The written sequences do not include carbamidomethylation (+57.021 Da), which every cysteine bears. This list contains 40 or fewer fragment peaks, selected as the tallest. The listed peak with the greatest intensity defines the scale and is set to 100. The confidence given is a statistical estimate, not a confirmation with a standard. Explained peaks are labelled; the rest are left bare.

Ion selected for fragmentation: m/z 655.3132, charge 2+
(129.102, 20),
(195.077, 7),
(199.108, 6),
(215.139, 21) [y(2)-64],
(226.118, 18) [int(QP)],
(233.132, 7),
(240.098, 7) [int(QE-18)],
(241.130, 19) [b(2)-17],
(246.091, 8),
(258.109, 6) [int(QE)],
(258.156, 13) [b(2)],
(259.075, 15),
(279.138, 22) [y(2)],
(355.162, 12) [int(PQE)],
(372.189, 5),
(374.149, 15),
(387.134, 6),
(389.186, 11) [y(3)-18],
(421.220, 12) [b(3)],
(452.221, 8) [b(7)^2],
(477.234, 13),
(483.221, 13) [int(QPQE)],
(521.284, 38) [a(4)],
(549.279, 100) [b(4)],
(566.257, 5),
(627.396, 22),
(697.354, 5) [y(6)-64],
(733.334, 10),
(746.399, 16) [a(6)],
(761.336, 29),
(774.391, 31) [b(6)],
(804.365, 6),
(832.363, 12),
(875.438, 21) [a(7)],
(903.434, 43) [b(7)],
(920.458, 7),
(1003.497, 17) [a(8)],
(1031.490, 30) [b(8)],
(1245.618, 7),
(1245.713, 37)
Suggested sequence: TRYQPQEQM(ox)L
Certainty: possible
Other possibilities: TRYQPQEQM(ox)I [possible]
Mass alone cannot separate the I and L versions.

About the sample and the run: The sample was taken from Caenorhabditis elegans. Sample details: strain: syp-4::ha(ie29); gfp::cosa-1(meIs8); genotype: HA-tagged SYP-4, GFP-tagged COSA-1; material: meiotic nuclei from germline; time: young adult (48 hours after L1); medium: peptone-enriched nematode growth medium with E. coli OP50; treatment: bait: anti-HA antibody (SYP-4::HA); extract: anti-HA immunoprecipitation, in-gel digestion. Proteolysis was carried out with chymotrypsin.